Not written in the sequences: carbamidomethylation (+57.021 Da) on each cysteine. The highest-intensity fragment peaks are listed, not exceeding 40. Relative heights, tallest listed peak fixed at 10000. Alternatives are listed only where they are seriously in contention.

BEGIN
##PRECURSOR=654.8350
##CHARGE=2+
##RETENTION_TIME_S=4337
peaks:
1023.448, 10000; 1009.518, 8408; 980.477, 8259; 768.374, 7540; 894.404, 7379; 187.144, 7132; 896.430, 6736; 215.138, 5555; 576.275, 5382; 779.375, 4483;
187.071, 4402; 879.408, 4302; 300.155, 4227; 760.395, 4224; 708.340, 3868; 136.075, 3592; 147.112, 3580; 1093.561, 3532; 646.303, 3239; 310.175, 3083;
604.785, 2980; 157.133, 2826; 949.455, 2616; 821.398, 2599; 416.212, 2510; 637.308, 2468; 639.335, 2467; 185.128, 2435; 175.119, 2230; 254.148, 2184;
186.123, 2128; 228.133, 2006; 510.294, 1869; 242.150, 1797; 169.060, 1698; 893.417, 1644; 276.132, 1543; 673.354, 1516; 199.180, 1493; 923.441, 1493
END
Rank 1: EGILQEESIYK [0.99]
Modifications: none
Theoretical neutral mass: 1307.6609 Da
Bonds covered: 8 of 10
Peaks accounted for: y1 147.11; y2 310.18; y4 510.29; y5 639.34; y6 768.37; y7 896.43; y8 1009.52; b2 187.07; b3 300.16; y7-NH3 879.41; b2-H2O 169.06; imm. Y 136.08

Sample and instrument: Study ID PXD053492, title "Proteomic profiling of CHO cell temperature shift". Taxonomy: Cricetulus griseus. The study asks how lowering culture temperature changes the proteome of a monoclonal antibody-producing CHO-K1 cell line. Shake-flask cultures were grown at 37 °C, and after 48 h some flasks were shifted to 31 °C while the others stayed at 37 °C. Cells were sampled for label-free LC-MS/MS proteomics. Experimental condition: strain: CHO-K1 (monoclonal antibody producing); material: cells; medium: SFM-II; treatment: temperature shift to 31 °C. Peptides were produced with trypsin as the protease. Fragment spectra were generated by HCD and measured on Orbitrap Eclipse.